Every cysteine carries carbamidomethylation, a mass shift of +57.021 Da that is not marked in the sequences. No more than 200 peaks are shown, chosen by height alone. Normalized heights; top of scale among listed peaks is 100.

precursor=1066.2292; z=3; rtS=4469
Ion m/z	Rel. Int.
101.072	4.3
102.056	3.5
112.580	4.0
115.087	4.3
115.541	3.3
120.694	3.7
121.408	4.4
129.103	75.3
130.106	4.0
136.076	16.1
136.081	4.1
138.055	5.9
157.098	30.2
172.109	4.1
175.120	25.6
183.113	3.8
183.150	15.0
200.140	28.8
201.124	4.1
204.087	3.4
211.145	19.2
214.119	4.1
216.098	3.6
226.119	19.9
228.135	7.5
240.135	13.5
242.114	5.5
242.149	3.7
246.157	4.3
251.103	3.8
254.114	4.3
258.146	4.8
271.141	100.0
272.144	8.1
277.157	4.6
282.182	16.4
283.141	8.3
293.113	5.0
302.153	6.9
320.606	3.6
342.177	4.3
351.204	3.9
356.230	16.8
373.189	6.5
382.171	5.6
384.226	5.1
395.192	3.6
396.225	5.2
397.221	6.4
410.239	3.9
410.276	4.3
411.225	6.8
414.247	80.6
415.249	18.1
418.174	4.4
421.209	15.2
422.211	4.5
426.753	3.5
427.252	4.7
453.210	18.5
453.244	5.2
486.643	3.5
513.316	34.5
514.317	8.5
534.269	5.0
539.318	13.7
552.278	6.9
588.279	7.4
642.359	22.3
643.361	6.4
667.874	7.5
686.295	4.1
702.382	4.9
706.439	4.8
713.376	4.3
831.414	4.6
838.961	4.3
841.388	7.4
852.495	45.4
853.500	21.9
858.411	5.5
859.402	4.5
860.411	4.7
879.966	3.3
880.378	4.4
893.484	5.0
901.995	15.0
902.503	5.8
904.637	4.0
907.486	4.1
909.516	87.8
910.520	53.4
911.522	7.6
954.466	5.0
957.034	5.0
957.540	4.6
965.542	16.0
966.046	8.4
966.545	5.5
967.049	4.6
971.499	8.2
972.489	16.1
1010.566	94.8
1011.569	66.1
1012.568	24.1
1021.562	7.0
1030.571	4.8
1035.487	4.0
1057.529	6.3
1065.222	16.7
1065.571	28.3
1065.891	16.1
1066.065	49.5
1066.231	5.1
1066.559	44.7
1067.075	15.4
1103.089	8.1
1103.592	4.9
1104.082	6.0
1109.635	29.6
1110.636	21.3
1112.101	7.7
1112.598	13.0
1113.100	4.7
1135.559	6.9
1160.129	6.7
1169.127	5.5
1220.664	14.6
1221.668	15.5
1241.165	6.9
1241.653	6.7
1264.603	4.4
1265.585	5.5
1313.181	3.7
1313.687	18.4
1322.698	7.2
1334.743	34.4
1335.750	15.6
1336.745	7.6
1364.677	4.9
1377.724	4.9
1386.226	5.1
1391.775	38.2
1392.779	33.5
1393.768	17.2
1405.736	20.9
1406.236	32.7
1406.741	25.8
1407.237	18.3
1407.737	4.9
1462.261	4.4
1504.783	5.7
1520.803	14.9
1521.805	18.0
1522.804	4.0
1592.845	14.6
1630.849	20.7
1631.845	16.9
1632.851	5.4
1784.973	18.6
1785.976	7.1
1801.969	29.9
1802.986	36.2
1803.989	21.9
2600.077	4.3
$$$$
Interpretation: (+43.01)-VNIGGAGSYIYEKPLAEGPQVTGPIEVPAAR - 85%
Elemental formula: C143H226N38O45; Error: +2.9 ppm; Share of listed intensity explained: 61%; Protein match: Cysteine-rich protein 2 (CRIP2, P52943); Position in protein: 67-97; Taxon: Homo sapiens
Fragment ions: 101.072 is imm Q; 102.056 is imm E; 115.087 is a1; 136.076 is imm Y; 175.120 is y1; 183.113 is internal VT-18; 183.150 is internal PL-28; 200.140 is internal NI-28; 201.124 is internal VT; 211.145 is internal PL; 216.098 is internal AGS; 226.119 is internal PQ; 228.135 is internal NI; 240.135 is internal PAA; 246.157 is y2; 251.103 is internal SY; 258.146 is internal EK; 277.157 is internal YI; 282.182 is internal PLA; 283.141 is internal GPQ; 293.113 is internal YE; 342.177 is internal NIGG; 397.221 is y4-17; 410.276 is internal KPLA; 411.225 is internal PLAE; 414.247 is y4; 415.249 is y4 iso1; 421.209 is internal YEK; 422.211 is internal YEK iso1; 426.753 is y8^2; 513.316 is y5; 514.317 is y5 iso1; 642.359 is y6; 643.361 is y6 iso1; 667.874 is y13^2; 852.495 is y8; 853.500 is y8 iso1; 909.516 is y9; 910.520 is y9 iso1; 911.522 is y9 iso2; 957.034 is y19-17^2; 957.540 is y19-17^2 iso1; 965.542 is y19^2; 966.046 is y19^2 iso1; 966.545 is y19^2 iso2; 967.049 is y19^2 iso3; 971.499 is b19-18^2; 1010.566 is y10; 1011.569 is y10 iso1; 1012.568 is y10 iso2; 1066.231 is prec^3; 1103.089 is y21-17^2; 1103.592 is y21-17^2 iso1; 1109.635 is y11; 1110.636 is y11 iso1; 1220.664 is y12-17; 1221.668 is y12-17 iso1; 1241.165 is y23-17^2; 1313.181 is y25-17^2; 1334.743 is y13; 1335.750 is y13 iso1; 1336.745 is y13 iso2; 1391.775 is y14; 1392.779 is y14 iso1; 1405.736 is y28-17^2; 1406.236 is y28-17^2 iso1; 1406.741 is y28-17^2 iso2; 1407.237 is y28-17^2 iso3; 1462.261 is y29-17^2; 1520.803 is y15; 1521.805 is y15 iso1; 1522.804 is y15 iso2; 1784.973 is y18-17; 1785.976 is y18-17 iso1; 1801.969 is y18; 1802.986 is y18 iso1; 1803.989 is y18 iso2

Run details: Sample origin: Homo sapiens. Recorded for this sample: material: kidney tissue; method: LC-MS/MS, Q Exactive HF. Fragmentation technique: HCD.